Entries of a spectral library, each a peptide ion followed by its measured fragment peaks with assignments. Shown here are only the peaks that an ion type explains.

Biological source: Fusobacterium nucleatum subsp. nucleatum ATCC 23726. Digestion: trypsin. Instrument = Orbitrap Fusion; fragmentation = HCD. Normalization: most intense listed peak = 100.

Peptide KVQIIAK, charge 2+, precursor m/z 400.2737
129.102|100 <y1-H2O+>
147.113|46 <y1+>
130.086|38 <y1-NH3+>
218.150|32 <y2+>
228.135|31 <VQ internal>
341.220|23 <VQI internal>
242.150|20 <QI internal>
331.235|20 <y3+>
86.096|19 <imm. L/I>
339.205|16 <b3-NH3+>
469.316|12 <b4+>
214.155|12 <QI-CO internal>
671.446|12 <y6+>
338.214|10 <b3-H2O+>
572.380|10 <y5+>
555.358|10 <y5-NH3+>
452.289|10 <b4-NH3+>
356.225|9 <b3+>
355.234|8 <QII internal>
200.139|8 <y2-H2O+>
444.320|7 <y4+>
441.320|7 <a4+>
101.107|6 <a1+>
201.124|5 <y2-NH3+>
Estimated confidence: confident

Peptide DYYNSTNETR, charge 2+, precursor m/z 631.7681
251.103|100 <a2+>
136.075|76 <imm. Y>
821.377|59 <y7+>
707.335|42 <y6+>
984.440|36 <y8+>
279.099|22 <b2+>
804.354|19 <y7-NH3+>
276.167|18 <y2+>
620.301|16 <y5+>
967.417|12 <y8-NH3+>
175.119|12 <y1+>
519.254|12 <y4+>
278.114|9 <YN internal>
261.087|6 <b2-H2O+>
803.368|6 <y7-H2O+>
405.213|4 <y3+>
689.325|3 <y6-H2O+>
502.227|3 <y4-NH3+>
158.092|3 <y1-NH3+>
442.166|2 <b3+>
259.144|2 <y2-NH3+>
365.148|2 <YNS internal>
Estimated confidence: confident

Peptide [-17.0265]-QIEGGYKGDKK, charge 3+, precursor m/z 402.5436
129.102|100 <y1-H2O+>
197.129|84 <a2+>
136.076|53 <imm. Y>
147.113|27 <y1+>
130.086|22 <y1-NH3+>
275.210|20 <y2+>
447.260|14 <y4+>
429.249|10 <y4-H2O+>
301.150|9 <KGD internal>
426.737|9 <y8++>
575.354|8 <y5+>
482.252|8 <y9-H2O++>
292.166|5 <YK internal>
225.124|5 <b2+>
257.199|4 <y2-H2O+>
Estimated confidence: confident

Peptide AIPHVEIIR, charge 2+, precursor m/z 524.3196
629.401|100 <y5+>
383.734|97 <y6++>
432.260|87 <y7++>
235.120|70 <PH internal>
863.511|55 <y7+>
157.134|44 <a2+>
530.333|40 <y4+>
766.457|31 <y6+>
175.119|15 <y1+>
207.125|15 <PH-CO internal>
110.071|9 <imm. H>
401.289|9 <y3+>
237.135|8 <HV internal>
185.129|7 <b2+>
334.190|6 <PHV internal>
463.235|5 <PHVE internal>
209.140|5 <HV-CO internal>
423.254|5 <y7-H2O++>
271.179|4 <y2-NH3+>
689.406|3 <PHVEII internal>
846.488|3 <y7-NH3+>
288.205|2 <y2+>
419.239|2 <b4+>
479.264|2 <HVEI internal>
Estimated confidence: confident